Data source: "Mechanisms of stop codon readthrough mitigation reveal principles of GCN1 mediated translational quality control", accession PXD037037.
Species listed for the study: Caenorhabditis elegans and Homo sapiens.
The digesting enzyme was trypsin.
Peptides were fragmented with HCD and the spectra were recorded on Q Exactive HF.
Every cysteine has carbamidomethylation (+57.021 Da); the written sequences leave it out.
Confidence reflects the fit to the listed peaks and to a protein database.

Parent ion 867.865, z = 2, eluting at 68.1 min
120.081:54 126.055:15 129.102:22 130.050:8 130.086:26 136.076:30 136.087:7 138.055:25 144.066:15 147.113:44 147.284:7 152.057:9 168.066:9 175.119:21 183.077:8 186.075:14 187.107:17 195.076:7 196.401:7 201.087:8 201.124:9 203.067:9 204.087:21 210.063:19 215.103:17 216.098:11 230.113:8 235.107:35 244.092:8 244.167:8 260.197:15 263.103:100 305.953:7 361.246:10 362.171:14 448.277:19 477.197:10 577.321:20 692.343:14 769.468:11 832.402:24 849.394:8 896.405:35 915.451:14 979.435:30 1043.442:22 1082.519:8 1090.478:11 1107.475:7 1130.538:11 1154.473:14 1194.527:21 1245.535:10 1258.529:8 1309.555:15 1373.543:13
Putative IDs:
#1 FDVDSQM(ox)GM(ox)DESTLK 99%
PTMs: oxidation on M7 and oxidation on M9
Theoretical neutral mass: 1733.7124 Da
Matched intensity: 64%
Protein match: Histone RNA hairpin-binding protein (cdl-1, Q09599)
Protein positions: 334-348
Organism: Caenorhabditis elegans
Measured neutral mass: 1733.715 Da
Residues the ladder does not order: F1-D2, S5-Q6, G8-M9
Identified fragments:
| m/z | ion |
|---|---|
| 263.10 | b2 |
| 120.08 | immonium F |
| 147.11 | y1 |
| 235.11 | a2 |
| 896.41 | y8 |
| 979.44 | y9-CH4SO |
| 130.09 | y1-NH3 |
| 832.40 | y8-CH4SO |
| 129.10 | y1-H2O |
| 1043.44 | y9 |
| 1194.53 | y11-CH4SO |
| 577.32 | y5 |
| 448.28 | y4 |
| 215.10 | internal DV |
| 187.11 | internal DV-CO |
| 1309.56 | y12-CH4SO |
| 260.20 | y2 |
| 692.34 | y6 |
| 1154.47 | y10-NH3 |
| 362.17 | b3 |
| 1373.54 | y12 |
| 216.10 | internal SQ |
| 477.20 | b4 |
| 361.25 | y3 |
| 203.07 | internal DS |
| 1258.53 | y11 |